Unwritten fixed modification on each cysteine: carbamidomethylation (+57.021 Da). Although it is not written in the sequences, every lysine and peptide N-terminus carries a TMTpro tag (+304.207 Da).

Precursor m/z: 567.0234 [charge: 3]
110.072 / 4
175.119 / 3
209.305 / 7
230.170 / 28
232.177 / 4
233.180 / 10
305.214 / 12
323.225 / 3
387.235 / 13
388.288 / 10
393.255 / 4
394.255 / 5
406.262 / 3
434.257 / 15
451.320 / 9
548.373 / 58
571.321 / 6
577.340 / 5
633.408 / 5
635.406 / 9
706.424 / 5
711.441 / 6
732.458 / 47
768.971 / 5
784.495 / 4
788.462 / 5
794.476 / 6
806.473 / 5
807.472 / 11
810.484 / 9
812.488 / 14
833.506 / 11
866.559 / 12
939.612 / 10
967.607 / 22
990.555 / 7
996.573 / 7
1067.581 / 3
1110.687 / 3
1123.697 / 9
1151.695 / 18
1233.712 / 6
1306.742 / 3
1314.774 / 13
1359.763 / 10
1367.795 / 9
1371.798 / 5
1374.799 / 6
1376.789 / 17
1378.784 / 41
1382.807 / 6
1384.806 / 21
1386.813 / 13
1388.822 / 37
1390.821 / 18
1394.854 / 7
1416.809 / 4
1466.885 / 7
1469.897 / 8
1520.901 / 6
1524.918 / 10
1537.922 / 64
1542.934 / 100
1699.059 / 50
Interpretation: EKTPSPK
Match confidence: 99%
PTMs: only the fixed ones
Formula: C58[13C]21H134N12[15N]6O21
Precursor mass error: -0.8 ppm
Share of listed intensity explained: 32%
Bonds covered: 6 of 6
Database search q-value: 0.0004
Measured neutral mass: 1698.048 Da
Order not fixed by the main ion series: none
Ions assigned:
305.21,whole tag
406.26,a1
434.26,b1
451.32,y1
548.37,y2
633.41,y6++
635.41,y3
732.46,y4
833.51,y5
866.56,b2
939.61,a3
967.61,b3
1123.70,a5
1151.70,b5
1699.06,precursor

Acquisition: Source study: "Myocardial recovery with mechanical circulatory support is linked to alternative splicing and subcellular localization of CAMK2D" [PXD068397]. The sample is from Homo sapiens. Enzyme used for proteolysis: trypsin. The instrument used was Q Exactive HF-X. Fragment peaks have been charge-reduced to 1+ wherever their charge could be determined.